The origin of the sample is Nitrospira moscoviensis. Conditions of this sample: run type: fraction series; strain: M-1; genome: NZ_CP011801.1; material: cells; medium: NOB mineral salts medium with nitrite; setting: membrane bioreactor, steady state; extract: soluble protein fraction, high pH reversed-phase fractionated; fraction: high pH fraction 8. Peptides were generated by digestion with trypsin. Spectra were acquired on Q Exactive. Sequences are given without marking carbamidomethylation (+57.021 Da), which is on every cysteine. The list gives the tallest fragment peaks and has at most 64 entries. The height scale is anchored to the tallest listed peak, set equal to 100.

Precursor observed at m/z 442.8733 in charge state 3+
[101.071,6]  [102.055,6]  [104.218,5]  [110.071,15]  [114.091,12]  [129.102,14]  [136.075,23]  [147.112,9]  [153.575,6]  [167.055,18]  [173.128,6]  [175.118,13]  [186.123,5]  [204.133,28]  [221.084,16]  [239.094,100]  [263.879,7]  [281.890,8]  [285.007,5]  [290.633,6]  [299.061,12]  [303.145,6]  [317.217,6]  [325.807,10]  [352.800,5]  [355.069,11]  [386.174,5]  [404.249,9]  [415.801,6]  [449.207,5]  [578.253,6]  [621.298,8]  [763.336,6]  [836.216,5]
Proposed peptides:
* YREEQGCSLGK: 0.99
Modified residues: only the fixed ones
Chemical formula: C54H87N17O20S
Calculated monoisotopic mass: 1325.6034 Da
Mass error: -4.0 ppm
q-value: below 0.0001
Protein's organism: Nitrospira moscoviensis
Measured neutral mass: 1325.598 Da
Order not fixed by the main ion series: Y1-E3
Ions assigned:
  101.071 immonium Q
  102.055 immonium E
  129.102 y1-H2O+
  136.075 immonium Y
  147.112 y1+
  186.123 y2-H2O+
  204.133 y2+
  303.145 b2-NH3+
  317.217 y3+
  404.249 y4+
  449.207 b3+
  578.253 b4+
  621.298 y6+
  763.336 b6+